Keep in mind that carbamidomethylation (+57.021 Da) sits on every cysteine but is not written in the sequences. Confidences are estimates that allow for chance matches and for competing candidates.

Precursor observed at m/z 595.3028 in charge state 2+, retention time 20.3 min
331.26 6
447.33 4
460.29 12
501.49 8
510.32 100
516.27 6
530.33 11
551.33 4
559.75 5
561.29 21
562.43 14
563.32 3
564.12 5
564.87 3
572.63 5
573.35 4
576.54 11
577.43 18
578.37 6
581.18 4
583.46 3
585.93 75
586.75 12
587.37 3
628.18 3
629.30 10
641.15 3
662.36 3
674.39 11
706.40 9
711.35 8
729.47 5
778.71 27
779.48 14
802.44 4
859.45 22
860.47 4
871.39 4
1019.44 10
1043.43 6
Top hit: AVCGQINQATK
Posterior probability: 99%
Modifications: only the fixed ones; Formula: C48H84N16O17S; Mass error: -0.9 ppm; Bond coverage: 9 of 10; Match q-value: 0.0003; Precursor neutral mass: 1188.591 Da; Residues whose order the peaks leave open: A9-T10
Peaks accounted for:
- y4, 447.33
- y5, 561.29
- y6, 674.39
- y7, 802.44
- y8, 859.45
- y9, 1019.44
- y9^2+, 510.32
- y10^2+, 559.75
- b3, 331.26
- b5, 516.27
- b6, 629.30
- b8, 871.39
- b10, 1043.43
- precursor-H2O^2+, 585.93
- y8 iso1, 860.47

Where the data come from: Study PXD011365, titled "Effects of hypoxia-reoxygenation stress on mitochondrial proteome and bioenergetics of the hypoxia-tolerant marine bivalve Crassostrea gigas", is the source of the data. Material from Magallana gigas was analysed. The proteins had been digested by trypsin. Dissociation method: CID. Fragment tolerance: 0.5 m/z.